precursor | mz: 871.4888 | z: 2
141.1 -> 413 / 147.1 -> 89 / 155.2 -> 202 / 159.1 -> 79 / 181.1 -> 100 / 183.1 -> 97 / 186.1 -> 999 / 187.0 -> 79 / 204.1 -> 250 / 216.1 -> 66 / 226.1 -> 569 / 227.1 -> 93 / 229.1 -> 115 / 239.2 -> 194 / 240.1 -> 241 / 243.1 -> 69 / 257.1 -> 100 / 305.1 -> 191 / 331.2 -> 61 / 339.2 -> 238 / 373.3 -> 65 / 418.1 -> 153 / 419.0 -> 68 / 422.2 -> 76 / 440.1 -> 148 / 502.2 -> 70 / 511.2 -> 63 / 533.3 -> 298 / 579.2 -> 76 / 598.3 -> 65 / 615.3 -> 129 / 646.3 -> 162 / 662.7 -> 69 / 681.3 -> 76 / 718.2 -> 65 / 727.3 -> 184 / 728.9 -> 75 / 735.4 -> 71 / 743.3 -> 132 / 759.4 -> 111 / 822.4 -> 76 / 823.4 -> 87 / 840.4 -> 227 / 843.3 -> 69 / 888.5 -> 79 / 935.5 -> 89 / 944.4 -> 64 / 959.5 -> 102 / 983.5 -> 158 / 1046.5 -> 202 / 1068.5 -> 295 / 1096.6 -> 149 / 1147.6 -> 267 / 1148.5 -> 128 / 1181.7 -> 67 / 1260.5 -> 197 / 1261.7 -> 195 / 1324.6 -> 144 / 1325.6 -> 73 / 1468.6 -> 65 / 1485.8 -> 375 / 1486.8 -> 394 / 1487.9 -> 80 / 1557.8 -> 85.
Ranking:
- [Carbamidomethyl]-KAPQLTSAELIDLTGK (likely, 70%)
- K[Carbamidomethyl]APQLTSAELIDLTGK (long shot, 15%)
Same sequence; the site is what is uncertain.
Interpreted peaks (best match):
ion	m/z
y(1)	147.1
b(1)	186.1
y(2)	204.1
a(2)	229.1
b(2)-18	239.2
b(2)-17	240.1
b(2)	257.1
y(3)	305.1
y(4)	418.1
y(5)	533.3
y(6)	646.3
b(12)^2+	662.7
y(14)^2+	743.3
y(7)	759.4
y(8)	888.5
y(9)	959.5
b(9)	983.5
y(10)	1046.5
a(10)	1068.5
b(10)	1096.6
y(11)	1147.6
y(11) iso1	1148.5
a(11)	1181.7
y(12)	1260.5
y(12) iso1	1261.7
b(12)	1324.6
b(12) iso1	1325.6
y(14)	1485.8
y(14) iso1	1486.8

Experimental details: Digestion: trypsin. The spectra were recorded with HCD fragmentation. Fragment masses are of low resolution, good to about 0.5 m/z.